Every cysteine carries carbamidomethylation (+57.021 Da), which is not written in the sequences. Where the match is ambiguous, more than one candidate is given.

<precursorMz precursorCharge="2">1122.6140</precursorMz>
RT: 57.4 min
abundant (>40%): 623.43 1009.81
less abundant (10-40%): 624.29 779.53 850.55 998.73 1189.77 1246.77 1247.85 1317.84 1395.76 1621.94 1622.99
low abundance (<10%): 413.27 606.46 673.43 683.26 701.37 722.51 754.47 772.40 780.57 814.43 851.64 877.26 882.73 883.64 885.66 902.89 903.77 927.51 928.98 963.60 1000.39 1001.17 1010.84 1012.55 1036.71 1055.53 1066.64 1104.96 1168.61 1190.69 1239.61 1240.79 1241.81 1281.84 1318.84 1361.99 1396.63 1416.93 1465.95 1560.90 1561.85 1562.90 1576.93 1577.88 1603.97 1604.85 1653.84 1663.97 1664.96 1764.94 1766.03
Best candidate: IIPGVTSCVAGPELAGVPLTHR
Probability correct: 99%
Competing matches: nothing close
PTMs: only the fixed ones
Error: +1.7 ppm
Explained intensity: 76%
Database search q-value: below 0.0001
Observed mass: 2243.213 Da
What each peak is: {"y(3)": 413.27, "y(5)-17": 606.46, "y(5)": 623.43, "y(5) isotope": 624.29, "y(6)": 722.51, "y(7)": 779.53, "y(7) isotope": 780.57, "y(8)": 850.55, "y(8) isotope": 851.64, "b(9)": 927.51, "y(9)": 963.60, "b(10)": 998.73, "y(20)^2": 1009.81, "b(11)": 1055.53, "y(11)": 1189.77, "y(11) isotope": 1190.69, "y(12)": 1246.77, "y(12) isotope": 1247.85, "b(13)": 1281.84, "y(13)": 1317.84, "y(13) isotope": 1318.84, "y(14)": 1416.93, "b(15)": 1465.95, "y(15)": 1576.93, "y(15) isotope": 1577.88, "b(17)-18": 1603.97, "b(17)-18 isotope": 1604.85, "b(17)": 1621.94, "b(17) isotope": 1622.99, "y(16)": 1663.97, "y(17)": 1764.94, "y(17) isotope": 1766.03}

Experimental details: Sample organism: Cutibacterium granulosum DSM 20700. Digestion of the proteins employed trypsin. Instrument = Orbitrap Fusion Lumos; fragmentation = CID. Low-resolution MS/MS; allow 0.5 m/z on fragment masses.